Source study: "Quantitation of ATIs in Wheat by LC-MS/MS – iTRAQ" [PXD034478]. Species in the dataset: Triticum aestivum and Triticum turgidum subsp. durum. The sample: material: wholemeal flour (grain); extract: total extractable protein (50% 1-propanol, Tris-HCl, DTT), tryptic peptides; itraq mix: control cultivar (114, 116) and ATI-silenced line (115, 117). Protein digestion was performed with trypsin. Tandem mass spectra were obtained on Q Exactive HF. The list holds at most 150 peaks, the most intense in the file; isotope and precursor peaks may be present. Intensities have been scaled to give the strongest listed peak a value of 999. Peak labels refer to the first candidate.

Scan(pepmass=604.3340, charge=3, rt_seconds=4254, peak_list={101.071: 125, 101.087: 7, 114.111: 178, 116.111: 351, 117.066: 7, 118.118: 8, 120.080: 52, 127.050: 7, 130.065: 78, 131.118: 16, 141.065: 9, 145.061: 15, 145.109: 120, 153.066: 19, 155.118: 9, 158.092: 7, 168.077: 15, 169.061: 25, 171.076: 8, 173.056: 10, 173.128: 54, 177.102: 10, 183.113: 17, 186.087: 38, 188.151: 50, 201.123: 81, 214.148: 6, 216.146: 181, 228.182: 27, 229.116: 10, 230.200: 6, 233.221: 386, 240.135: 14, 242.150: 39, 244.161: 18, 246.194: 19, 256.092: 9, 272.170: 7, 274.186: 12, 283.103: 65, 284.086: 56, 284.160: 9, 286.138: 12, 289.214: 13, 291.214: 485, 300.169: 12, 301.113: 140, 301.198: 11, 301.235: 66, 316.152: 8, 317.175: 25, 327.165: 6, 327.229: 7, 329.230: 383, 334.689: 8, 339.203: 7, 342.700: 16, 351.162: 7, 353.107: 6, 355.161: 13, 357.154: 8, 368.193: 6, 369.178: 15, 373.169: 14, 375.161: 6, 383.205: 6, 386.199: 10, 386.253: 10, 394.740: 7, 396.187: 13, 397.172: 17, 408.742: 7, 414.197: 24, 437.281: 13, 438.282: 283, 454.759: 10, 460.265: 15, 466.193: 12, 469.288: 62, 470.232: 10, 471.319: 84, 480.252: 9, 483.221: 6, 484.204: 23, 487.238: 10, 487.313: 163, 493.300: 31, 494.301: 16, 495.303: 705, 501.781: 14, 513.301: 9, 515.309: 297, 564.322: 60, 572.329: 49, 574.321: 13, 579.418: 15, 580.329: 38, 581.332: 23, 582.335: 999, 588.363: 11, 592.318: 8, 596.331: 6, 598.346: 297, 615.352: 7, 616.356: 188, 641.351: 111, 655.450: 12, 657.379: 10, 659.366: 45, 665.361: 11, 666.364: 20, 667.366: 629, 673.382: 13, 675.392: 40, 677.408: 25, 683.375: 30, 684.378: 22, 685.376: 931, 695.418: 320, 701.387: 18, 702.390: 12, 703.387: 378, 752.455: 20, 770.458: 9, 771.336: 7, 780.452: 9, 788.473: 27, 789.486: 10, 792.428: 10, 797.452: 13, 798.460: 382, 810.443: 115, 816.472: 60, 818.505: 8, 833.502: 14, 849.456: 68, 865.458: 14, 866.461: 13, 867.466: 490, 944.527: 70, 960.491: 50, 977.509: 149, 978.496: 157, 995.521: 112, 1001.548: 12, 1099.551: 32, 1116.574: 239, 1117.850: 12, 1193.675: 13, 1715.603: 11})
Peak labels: y1 +K[+144.1021] at 291.21; y2 +F at 438.28; y3 +G at 495.30; y4 +S at 582.34; y5 +L at 695.42; y6 +D at 810.44; y7 +G at 867.47; y8 +Q at 995.52; b1 +[+144.1021]-A at 216.15; b2 +I at 329.23; b3 +W at 515.31; b4 +T at 616.36; b5 +S at 703.39; b6 +I at 816.47; b7 +Q at 944.53; b8 +G at 1001.55; b9 +D at 1116.57; y1-NH3 at 274.19; y4-H2O at 564.32; y5-H2O at 677.41; y6-H2O at 792.43; y7-H2O at 849.46; y8-H2O at 977.51; y8-NH3 at 978.50; b4-H2O at 598.35; b5-H2O at 685.38; b6-H2O at 798.46; b9-NH3 at 1099.55; a1 at 188.15; a2 at 301.24; a3 at 487.31; a4 at 588.36; a5 at 675.39; a6 at 788.47; int SG-CO at 117.07; int SG-H2O at 127.05; int SG at 145.06; int QG-CO at 158.09; int GD at 173.06; int SI-CO at 173.13; int SI-H2O at 183.11; int QG at 186.09; int SI at 201.12; int DL at 229.12; int IQ at 242.15; int GDL at 286.14; int IW at 300.17; int QGD at 301.11; int DLS at 316.15; int GDLS at 373.17; int SIQG at 386.20; int IQGD at 414.20; imm. Q at 101.07; imm. F at 120.08; cleaved tag at 145.11; reporter ion at 114.11; reporter ion at 116.11
Plausible peptides:
  [+144.1021]-AIWTSIQGDLSGFK[+144.1021], probability 99%
PTMs: an iTRAQ 4-plex tag on the N-terminus and an iTRAQ 4-plex tag on K14
Calculated mass: 1809.9869 Da
Explained intensity: 77%
Bond coverage: 13 of 13
Stretches of unproven order: none